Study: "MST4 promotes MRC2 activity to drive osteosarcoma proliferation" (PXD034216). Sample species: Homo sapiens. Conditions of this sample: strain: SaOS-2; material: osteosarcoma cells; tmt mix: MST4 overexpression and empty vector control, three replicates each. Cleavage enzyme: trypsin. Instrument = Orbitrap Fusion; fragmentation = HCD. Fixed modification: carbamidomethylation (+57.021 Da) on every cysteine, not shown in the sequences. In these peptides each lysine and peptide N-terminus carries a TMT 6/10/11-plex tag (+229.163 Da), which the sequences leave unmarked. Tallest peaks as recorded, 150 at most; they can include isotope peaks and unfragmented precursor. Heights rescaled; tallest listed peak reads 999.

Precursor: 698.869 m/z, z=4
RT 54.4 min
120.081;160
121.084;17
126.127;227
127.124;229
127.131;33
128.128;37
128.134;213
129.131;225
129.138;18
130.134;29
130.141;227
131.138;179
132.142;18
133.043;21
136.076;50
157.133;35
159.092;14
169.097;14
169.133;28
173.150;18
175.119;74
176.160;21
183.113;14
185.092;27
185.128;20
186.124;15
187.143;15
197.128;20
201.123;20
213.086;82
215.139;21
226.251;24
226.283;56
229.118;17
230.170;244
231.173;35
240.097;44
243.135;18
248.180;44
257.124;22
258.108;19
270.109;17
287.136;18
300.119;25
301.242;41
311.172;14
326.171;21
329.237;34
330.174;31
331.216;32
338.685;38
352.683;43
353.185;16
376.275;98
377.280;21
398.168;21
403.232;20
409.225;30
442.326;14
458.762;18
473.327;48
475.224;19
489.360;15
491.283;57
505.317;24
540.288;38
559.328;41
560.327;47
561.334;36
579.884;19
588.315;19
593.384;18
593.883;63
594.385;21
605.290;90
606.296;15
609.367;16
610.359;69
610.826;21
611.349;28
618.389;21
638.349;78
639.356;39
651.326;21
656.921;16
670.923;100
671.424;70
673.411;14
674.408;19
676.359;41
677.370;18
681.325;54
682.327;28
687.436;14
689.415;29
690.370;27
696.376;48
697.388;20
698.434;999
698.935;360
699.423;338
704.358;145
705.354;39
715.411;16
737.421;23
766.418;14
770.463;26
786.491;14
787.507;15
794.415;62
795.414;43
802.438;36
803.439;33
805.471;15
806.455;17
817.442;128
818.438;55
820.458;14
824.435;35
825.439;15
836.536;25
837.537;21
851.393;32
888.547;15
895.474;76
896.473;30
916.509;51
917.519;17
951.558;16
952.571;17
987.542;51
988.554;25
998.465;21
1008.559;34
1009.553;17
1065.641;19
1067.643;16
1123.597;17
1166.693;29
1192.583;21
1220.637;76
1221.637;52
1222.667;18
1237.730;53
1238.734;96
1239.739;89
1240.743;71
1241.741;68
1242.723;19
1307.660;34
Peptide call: TCNVLVALEQQSPDIAQGVHLDR, 0.99
Modifications: only the fixed ones; Share of listed intensity explained: 36%; Bonds covered: 15 of 22; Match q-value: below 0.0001; Species: Homo sapiens; Observed mass: 2791.447 Da; Residues whose order the peaks leave open: C2-N3, L8-Q11, P13-D14, G18-V19, L21-D22
Ions assigned:
- 126.127: reporter
- 127.124: reporter
- 127.131: reporter
- 128.128: reporter
- 128.134: reporter
- 129.131: reporter
- 129.138: reporter
- 130.134: reporter
- 130.141: reporter
- 131.138: reporter
- 132.142: reporter iso1
- 133.043: C(cam) immonium
- 175.119: y1
- 230.170: tag ion
- 231.173: tag ion iso1
- 257.124: internal-AQG
- 300.119: internal-SPD
- 311.172: y5-18^2
- 326.171: internal-PDI
- 331.216: b1
- 403.232: y3
- 540.288: y4
- 605.290: b3
- 606.296: b3 iso1
- 610.826: y11^2
- 696.376: y6
- 704.358: b4
- 817.442: b5
- 824.435: y7
- 825.439: y7 iso1
- 895.474: y8
- 896.473: y8 iso1
- 916.509: b6
- 917.519: b6 iso1
- 987.542: b7
- 988.554: b7 iso1
- 1008.559: y9
- 1220.637: y11
- 1221.637: y11 iso1
- 1307.660: y12